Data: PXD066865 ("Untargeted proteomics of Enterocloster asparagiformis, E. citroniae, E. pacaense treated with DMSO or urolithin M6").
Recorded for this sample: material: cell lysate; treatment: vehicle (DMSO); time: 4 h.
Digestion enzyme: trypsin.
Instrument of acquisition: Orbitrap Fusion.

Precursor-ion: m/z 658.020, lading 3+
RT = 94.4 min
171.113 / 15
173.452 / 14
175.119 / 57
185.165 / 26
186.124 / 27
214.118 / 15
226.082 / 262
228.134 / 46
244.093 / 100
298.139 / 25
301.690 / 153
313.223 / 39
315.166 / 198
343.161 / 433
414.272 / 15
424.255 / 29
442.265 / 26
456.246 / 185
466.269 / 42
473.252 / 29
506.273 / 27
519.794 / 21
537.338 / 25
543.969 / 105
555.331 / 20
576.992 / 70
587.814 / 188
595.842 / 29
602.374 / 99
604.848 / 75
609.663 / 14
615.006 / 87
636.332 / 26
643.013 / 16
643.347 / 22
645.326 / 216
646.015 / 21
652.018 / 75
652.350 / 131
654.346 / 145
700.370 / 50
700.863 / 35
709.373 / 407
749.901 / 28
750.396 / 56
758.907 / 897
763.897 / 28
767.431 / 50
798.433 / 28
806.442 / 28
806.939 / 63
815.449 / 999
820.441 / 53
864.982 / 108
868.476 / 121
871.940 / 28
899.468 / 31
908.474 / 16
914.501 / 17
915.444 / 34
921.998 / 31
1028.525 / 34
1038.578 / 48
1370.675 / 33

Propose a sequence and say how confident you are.
(ac)-SNVIVKDNETLDSALRR, probability 0.99

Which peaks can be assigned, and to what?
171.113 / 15 n/a
173.452 / 14 n/a
175.119 / 57 y1+
185.165 / 26 n/a
186.124 / 27 internal NV-CO
214.118 / 15 internal NV
226.082 / 262 b2-H2O+
228.134 / 46 n/a
244.093 / 100 b2+
298.139 / 25 n/a
301.690 / 153 y5++
313.223 / 39 n/a
315.166 / 198 a3+
343.161 / 433 b3+
414.272 / 15 n/a
424.255 / 29 n/a
442.265 / 26 n/a
456.246 / 185 b4+
466.269 / 42 y8++
473.252 / 29 n/a
506.273 / 27 n/a
519.794 / 21 n/a
537.338 / 25 n/a
543.969 / 105 y14+++
555.331 / 20 n/a
576.992 / 70 y15+++
587.814 / 188 y10++
595.842 / 29 n/a
602.374 / 99 y5+
604.848 / 75 n/a
609.663 / 14 n/a
615.006 / 87 y16+++
636.332 / 26 n/a
643.013 / 16 n/a
643.347 / 22 n/a
645.326 / 216 y11++
646.015 / 21 n/a
652.018 / 75 parent-H2O+++
652.350 / 131 parent-NH3+++
654.346 / 145 n/a
700.370 / 50 y6-NH3+
700.863 / 35 y12-NH3++
709.373 / 407 y12++
749.901 / 28 y13-H2O++
750.396 / 56 y13-NH3++
758.907 / 897 y13++
763.897 / 28 n/a
767.431 / 50 n/a
798.433 / 28 b7+
806.442 / 28 y14-H2O++
806.939 / 63 y14-NH3++
815.449 / 999 y14++
820.441 / 53 n/a
864.982 / 108 y15++
868.476 / 121 n/a
871.940 / 28 n/a
899.468 / 31 b16++
908.474 / 16 n/a
914.501 / 17 y8-NH3+
915.444 / 34 n/a
921.998 / 31 y16++
1028.525 / 34 n/a
1038.578 / 48 n/a
1370.675 / 33 b12+